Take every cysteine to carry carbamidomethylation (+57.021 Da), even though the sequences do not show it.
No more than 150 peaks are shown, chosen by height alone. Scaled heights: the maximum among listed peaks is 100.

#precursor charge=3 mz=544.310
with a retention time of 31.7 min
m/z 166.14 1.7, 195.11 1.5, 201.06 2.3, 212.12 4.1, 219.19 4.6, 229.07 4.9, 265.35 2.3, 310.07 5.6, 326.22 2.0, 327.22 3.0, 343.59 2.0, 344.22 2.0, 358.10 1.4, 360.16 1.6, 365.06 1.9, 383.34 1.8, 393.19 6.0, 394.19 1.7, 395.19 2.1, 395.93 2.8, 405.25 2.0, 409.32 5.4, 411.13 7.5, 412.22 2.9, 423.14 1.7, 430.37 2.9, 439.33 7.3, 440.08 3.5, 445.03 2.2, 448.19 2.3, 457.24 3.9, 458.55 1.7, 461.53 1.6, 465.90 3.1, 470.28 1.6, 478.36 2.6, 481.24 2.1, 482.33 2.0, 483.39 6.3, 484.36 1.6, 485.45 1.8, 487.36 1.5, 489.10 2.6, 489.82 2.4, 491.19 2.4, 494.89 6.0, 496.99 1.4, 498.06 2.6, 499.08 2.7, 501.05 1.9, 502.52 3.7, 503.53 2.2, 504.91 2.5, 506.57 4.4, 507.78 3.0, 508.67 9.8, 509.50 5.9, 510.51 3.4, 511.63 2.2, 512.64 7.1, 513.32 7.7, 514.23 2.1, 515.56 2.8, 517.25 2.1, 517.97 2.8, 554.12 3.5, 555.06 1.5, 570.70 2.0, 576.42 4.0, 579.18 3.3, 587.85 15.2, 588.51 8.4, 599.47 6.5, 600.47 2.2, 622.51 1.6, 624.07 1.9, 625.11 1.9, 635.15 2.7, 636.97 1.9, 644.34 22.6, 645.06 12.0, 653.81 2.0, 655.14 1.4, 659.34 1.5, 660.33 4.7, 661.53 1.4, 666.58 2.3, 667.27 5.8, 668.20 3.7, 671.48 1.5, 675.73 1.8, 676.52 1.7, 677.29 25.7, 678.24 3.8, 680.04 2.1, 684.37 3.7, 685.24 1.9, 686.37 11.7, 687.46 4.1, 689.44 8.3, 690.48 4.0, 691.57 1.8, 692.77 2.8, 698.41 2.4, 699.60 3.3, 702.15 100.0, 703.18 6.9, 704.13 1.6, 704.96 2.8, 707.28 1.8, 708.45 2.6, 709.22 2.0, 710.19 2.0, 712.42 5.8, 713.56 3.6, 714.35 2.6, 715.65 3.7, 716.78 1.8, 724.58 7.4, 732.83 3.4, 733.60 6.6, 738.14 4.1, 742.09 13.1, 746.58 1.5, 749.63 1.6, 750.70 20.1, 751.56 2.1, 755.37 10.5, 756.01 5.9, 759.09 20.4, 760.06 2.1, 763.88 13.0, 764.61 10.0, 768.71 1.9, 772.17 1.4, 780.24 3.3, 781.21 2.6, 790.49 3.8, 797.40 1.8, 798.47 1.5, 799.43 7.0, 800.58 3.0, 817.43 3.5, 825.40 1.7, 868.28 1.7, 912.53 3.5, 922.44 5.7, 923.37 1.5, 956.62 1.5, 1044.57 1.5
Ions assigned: 219.19 y2 | 576.42 y6 | 689.44 y7 | 587.85 y11++ | 644.34 y12++ | 702.15 y13++ | 759.09 y14++ | 229.07 b2 | 344.22 b3 | 457.24 b4 | 690.48 y7 isotope
Likeliest peptide: NNDIMLIKLKSAASL, 99%
Elemental formula: C71H127N19O22S; Monoisotopic mass: 1629.9124 Da; Intensity explained: 27%; Source protein: Serine protease 1 (PRSS1, P00760); Location: 105-119

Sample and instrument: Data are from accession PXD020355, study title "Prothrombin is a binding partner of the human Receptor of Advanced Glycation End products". The sample comes from Homo sapiens. Recorded for this sample: material: plasma; extract: pull-down eluate, SDS-PAGE gel band, trypsin and chymotrypsin in-gel digest; fraction: gel spot 38. The digesting enzyme was chymotrypsin. Fragmentation: CID; instrument: LTQ Orbitrap. MS2 resolution: low (0.5 m/z tolerance).